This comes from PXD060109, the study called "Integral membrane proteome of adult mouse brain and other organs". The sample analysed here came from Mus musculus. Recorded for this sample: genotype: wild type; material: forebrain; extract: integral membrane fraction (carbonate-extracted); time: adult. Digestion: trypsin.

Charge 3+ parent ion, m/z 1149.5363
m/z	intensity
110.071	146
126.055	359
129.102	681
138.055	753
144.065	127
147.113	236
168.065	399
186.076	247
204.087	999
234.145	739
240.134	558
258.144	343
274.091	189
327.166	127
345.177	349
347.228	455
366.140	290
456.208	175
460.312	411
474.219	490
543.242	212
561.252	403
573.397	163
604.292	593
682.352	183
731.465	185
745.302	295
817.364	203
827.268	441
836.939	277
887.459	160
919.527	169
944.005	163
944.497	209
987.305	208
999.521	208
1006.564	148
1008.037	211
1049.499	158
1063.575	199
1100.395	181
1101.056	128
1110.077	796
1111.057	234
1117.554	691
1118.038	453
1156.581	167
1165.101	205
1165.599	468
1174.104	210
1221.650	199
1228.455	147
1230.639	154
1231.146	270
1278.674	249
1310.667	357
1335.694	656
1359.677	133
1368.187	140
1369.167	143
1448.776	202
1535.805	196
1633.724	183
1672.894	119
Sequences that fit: {"KESESC(+47.98)DC(+57.02)LQGFQLTHSLGGGTGSGMGTLLISK": "90%"}
Formula: C141H232N40O54S3
Precursor error: +2.1 ppm
Explained intensity: 64%
Backbone bonds with an ion: 27 of 32
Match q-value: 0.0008
Precursor neutral mass: 3445.587 Da
Annotation:
147.113: y_1
234.145: y_2
347.228: y_3
460.312: y_4
573.397: y_5
731.465: y_7
919.527: y_9
1006.564: y_10
1063.575: y_11
1221.650: y_13
1278.674: y_14
1335.694: y_15
1448.776: y_16
1535.805: y_17
836.939: y_18 2+
887.459: y_19 2+
944.005: y_20 2+
1008.037: y_21 2+
1110.077: y_23 2+
1174.104: y_24 2+
1230.639: y_25 2+
1310.667: y_26 2+
1368.187: y_27 2+
258.144: b_2
345.177: b_3
474.219: b_4
561.252: b_5
827.268: b_7
987.305: b_8
1100.395: b_9
1228.455: b_10
129.102: y_1-H2O
999.521: y_21-NH3 2+
1165.101: y_24-H2O 2+
1165.599: y_24-NH3 2+
1359.677: y_27-NH3 2+
240.134: b_2-H2O
327.166: b_3-H2O
456.208: b_4-H2O
543.242: b_5-H2O
110.071: H immonium
1231.146: y_25 2+ M+1